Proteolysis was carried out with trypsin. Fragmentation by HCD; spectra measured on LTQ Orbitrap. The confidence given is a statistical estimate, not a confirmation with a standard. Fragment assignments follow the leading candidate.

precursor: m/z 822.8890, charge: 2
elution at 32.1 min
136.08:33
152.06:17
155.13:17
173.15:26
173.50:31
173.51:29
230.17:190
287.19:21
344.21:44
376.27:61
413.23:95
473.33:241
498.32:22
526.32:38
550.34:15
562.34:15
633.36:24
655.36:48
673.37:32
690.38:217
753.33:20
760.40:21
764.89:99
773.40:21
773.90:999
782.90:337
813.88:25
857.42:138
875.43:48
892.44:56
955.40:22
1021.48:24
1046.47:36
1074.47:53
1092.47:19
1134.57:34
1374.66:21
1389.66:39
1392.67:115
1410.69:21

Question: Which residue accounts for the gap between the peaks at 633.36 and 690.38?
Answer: A difference of 57.02 is observed; it matches glycine (G), residue mass 57.02.

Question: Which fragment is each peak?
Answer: y1 +K(+229.16) (376.27), y2 +P (473.33), y3 +C(+57.02) (633.36), y4 +G (690.38), y6 +SD (892.44), y7 +E (1021.48), y8 +L (1134.57), b1 +(+229.16)-G (287.19), b2 +G (344.21), b5 +S(+79.97)LE (753.33), b7 +SD (955.40), b3-H3PO4 (413.23), b4-H3PO4 (526.32), b5-H3PO4 (655.36), b7-H3PO4 (857.42), b9-H3PO4 (1074.47), precursor-H3PO4++ (773.90), precursor-H2O++ (813.88), cleaved tag (230.17)

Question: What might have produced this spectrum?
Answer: (+229.16)-GGS(+79.97)LESDGC(+57.02)PK(+229.16)
Confidence: 0.99

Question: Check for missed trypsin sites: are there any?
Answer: There are none.